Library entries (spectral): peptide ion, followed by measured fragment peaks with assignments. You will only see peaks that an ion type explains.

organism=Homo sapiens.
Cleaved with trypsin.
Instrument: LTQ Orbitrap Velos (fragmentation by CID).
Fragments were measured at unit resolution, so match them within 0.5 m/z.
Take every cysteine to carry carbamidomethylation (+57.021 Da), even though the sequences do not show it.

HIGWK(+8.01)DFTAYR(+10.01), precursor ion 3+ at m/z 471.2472
185.1:0.08 = y1
223.2:0.32 = a2
251.2:0.32 = b2
348.3:0.14 = y2
373.4:0.34 = b6²⁺
419.3:0.32 = y3
420.1:0.07 = y3 isotope
494.3:0.16 = b4
520.2:0.59 = y4
521.2:0.14 = y4 isotope
553.0:0.10 = y8²⁺
581.1:1.00 = y9²⁺
614.4:0.08 = b10²⁺
630.3:0.18 = b5
637.6:0.46 = y10²⁺
667.3:0.50 = y5
668.3:0.15 = y5 isotope
727.4:0.09 = b6-H2O
782.3:0.48 = y6
783.4:0.17 = y6 isotope
Reliability: 0.99

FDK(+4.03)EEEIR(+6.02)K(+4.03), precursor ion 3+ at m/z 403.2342
120.1:0.16 = Imm-F
133.2:0.06 = y1-H2O
235.2:0.11 = a2
263.2:0.10 = b2
269.4:0.20 = y4-H2O²⁺
278.3:0.06 = y4²⁺
313.4:0.14 = y2
342.9:0.06 = y5²⁺
426.4:0.16 = y3
427.4:0.05 = y3 isotope
448.3:0.04 = b7²⁺
464.4:0.20 = y7-H2O²⁺
473.5:0.57 = y7²⁺
529.5:0.17 = b8²⁺
530.6:1.00 = y8²⁺
538.4:0.22 = y4-NH3
539.3:0.05 = y4-NH3 isotope
555.4:0.10 = y4
653.3:0.07 = b5
684.6:0.05 = y5
795.5:0.04 = y6-H2O
813.6:0.15 = y6
814.5:0.05 = y6 isotope
Reliability: 0.99

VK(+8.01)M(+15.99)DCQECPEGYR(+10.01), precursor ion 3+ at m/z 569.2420
316.3:0.12 = y5²⁺
405.3:0.11 = y3
470.3:0.07 = a4
534.4:0.94 = y4
535.5:0.08 = y4 isotope
538.3:0.58 = b8²⁺
631.3:1.00 = y5
632.3:0.26 = y5 isotope
786.3:0.11 = b6
791.4:0.12 = y6
Reliability: 0.99

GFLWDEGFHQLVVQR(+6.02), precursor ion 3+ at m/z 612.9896
205.1:0.03 = b2
318.3:0.04 = b3
408.3:0.04 = y3
443.4:0.06 = y7²⁺
486.4:0.02 = b4-H2O
504.3:0.03 = b4
507.4:0.07 = y4
620.4:0.04 = y5
666.0:0.06 = b11²⁺
667.5:0.63 = y11²⁺
715.4:0.04 = b12²⁺
748.5:0.06 = y6
760.5:1.00 = y12²⁺
817.1:0.49 = y13²⁺
885.6:0.02 = y7
Reliability: 0.99

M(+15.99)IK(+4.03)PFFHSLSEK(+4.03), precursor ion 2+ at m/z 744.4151
233.3:0.08 = a2
567.3:0.10 = y5
605.0:0.12 = b10²⁺
851.5:0.08 = y7
998.5:0.07 = y8
1095.5:1.00 = y9
1096.5:0.58 = y9 isotope
1227.7:0.10 = y10
1228.6:0.06 = y10 isotope
Reliability: 0.99

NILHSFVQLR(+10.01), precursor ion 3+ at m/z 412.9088
185.1:0.03 = y1
200.1:0.20 = a2
228.2:0.07 = b2
298.2:0.07 = y2
426.3:0.20 = y3
427.2:0.03 = y3 isotope
496.4:0.19 = y8-H2O²⁺
505.4:1.00 = y8²⁺
525.4:0.05 = y4
Reliability: 0.99